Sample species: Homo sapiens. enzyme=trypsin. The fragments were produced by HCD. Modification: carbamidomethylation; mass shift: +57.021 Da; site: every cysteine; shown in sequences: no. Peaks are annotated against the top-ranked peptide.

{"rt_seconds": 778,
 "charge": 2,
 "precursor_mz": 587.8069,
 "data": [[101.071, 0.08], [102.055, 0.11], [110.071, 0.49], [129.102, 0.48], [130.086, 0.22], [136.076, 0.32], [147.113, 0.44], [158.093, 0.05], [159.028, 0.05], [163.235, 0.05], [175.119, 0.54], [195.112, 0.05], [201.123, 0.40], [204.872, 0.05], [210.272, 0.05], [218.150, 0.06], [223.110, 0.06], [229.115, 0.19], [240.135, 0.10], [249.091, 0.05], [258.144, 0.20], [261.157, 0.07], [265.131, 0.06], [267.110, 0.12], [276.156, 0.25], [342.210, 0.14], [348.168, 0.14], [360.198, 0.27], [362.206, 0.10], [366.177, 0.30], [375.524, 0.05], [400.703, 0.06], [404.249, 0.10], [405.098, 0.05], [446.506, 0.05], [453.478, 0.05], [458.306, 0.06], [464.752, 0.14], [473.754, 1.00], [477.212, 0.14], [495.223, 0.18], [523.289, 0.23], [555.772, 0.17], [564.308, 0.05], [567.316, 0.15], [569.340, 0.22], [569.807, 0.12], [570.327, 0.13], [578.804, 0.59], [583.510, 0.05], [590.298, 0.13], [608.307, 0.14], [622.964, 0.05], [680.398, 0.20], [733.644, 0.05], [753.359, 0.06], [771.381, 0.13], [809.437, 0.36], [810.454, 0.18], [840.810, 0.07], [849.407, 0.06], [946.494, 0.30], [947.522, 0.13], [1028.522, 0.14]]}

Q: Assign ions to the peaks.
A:
473.754: y_7 2+
578.804: precursor-H2O 2+
110.071: immonium H
129.102: y_1-H2O
147.113: y_1
201.123: a_2
809.437: y_6
136.076: immonium Y
946.494: y_7
366.177: b_3
276.156: y_2
523.289: y_8 2+
130.086: y_1-NH3
258.144: y_2-H2O
680.398: y_5
229.115: b_2
495.223: b_4
567.316: y_4
348.168: b_3-H2O
1028.522: b_8
477.212: b_4-H2O
608.307: b_5
464.752: y_7-H2O 2+
590.298: b_5-H2O
771.381: b_6
267.110: HE internal
102.055: a_1
404.249: y_3
753.359: b_6-H2O

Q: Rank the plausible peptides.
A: EVHELYKEK 99%

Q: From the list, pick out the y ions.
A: y1, y2, y3, y4, y5, y6, y7 and y8.

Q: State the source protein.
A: RNA-binding protein RO60 (RO60, P10155), residues 208 to 216.

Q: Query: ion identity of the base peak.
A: Assignment for m/z 473.754: y_7 2+, i.e. the last 7 residues (HELYKEK), charge 2+.

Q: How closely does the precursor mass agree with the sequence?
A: The theoretical value, m/z 587.8088, yields a relative error of -3.2 ppm.